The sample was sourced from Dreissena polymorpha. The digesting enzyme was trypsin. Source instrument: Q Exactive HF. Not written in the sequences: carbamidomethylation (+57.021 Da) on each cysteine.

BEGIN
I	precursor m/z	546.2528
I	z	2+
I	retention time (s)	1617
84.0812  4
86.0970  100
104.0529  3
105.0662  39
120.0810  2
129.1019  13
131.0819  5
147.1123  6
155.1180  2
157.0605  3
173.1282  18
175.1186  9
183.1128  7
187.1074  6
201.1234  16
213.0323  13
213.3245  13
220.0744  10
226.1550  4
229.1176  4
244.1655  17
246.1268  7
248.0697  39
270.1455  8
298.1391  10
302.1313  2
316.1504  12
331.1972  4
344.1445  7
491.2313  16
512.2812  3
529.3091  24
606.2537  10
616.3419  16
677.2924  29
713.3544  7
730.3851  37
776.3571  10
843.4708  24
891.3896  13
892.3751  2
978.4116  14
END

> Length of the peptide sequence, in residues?
10 residues.

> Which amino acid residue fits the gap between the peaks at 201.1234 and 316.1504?
Measured gap 115.0270 versus residue mass 115.0269: a match to aspartate (D).

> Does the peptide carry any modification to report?
Yes. Present: deamidation on N6.

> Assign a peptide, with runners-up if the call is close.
{"LSDVAN(+0.98)CSPK": "99%"}

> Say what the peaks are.
147.1123 is y1+ | 244.1655 is y2+ | 331.1972 is y3+ | 491.2313 is y4+ | 606.2537 is y5+ | 677.2924 is y6+ | 776.3571 is y7+ | 891.3896 is y8+ | 978.4116 is y9+ | 201.1234 is b2+ | 316.1504 is b3+ | 129.1019 is y1-H2O+ | 226.1550 is y2-H2O+ | 183.1128 is b2-H2O+ | 298.1391 is b3-H2O+ | 173.1282 is a2+ | 220.0744 is internal-CS-CO | 248.0697 is internal-CS | 84.0812 is imm K-NH3 | 86.0970 is imm L/I